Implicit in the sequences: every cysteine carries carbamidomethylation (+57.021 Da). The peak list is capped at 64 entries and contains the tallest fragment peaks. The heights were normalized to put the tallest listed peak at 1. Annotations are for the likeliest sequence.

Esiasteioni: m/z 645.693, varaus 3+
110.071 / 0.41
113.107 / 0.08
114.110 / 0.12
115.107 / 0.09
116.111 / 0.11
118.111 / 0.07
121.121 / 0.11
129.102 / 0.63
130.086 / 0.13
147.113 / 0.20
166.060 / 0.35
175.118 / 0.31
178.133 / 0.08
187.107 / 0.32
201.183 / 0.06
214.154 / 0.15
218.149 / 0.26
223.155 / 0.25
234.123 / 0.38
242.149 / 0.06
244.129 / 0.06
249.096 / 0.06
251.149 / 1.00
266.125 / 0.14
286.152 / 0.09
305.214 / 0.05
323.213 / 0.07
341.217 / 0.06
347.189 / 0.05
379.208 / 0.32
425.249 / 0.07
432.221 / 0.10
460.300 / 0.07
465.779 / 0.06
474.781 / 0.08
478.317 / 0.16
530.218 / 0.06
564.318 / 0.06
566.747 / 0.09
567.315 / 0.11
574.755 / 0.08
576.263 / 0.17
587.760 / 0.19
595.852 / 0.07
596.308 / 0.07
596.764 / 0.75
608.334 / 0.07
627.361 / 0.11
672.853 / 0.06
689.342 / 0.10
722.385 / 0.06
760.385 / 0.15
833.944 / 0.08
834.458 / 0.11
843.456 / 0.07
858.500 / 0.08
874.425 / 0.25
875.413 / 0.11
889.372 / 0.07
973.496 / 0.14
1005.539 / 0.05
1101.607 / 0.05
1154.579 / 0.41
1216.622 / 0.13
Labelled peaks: 147.11 [y1 +K]; 218.15 [y2 +A]; 347.19 [y3 +E]; 576.26 [y5 +ND]; 689.34 [y6 +L]; 760.39 [y7 +A]; 874.43 [y8 +N]; 973.50 [y9 +V]; 1101.61 [y10 +K]; 1216.62 [y11 +D]; 672.85 [y12++ +K]; 722.39 [y13++ +V]; 251.15 [b2 +LH]; 379.21 [b3 +Q]; 129.10 [y1-H2O]; 130.09 [y1-NH3]; 833.94 [y15-H2O++]; 834.46 [y15-NH3++]; 223.16 [a2]; 341.22 [QIV internal]; 110.07 [H immonium]
Assignment: LHQIVKDKVNALNDEAK (high)
PTMs: none; Molecular formula: C84H143N25O27; Theoretical neutral mass: 1934.0585 Da; Bonds covered: 14 of 16; Precursor neutral mass: 1934.057 Da; Order not shown by the fragments: L1-H2, N13-D14

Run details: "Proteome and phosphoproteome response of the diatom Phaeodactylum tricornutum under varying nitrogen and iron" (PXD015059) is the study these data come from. Experimental condition: organism: Phaeodactylum tricornutum; material: cells. Digestion enzyme: trypsin. Instrument of acquisition: LTQ Orbitrap Velos.